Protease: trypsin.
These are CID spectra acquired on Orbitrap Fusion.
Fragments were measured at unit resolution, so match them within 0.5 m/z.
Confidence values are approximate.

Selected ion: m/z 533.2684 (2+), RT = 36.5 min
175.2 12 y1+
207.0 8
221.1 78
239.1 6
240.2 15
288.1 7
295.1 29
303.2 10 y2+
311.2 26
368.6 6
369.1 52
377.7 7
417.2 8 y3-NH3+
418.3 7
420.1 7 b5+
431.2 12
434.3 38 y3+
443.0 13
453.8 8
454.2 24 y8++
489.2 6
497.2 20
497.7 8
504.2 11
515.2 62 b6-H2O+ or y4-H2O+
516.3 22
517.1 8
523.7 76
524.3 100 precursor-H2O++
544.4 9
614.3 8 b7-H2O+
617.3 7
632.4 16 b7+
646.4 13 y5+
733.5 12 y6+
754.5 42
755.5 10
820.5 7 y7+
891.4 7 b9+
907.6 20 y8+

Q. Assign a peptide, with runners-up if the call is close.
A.
  SASSSLVMQR, 99%

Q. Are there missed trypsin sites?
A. Missed cleavages: none.

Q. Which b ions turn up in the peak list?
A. b5, b7 and b9.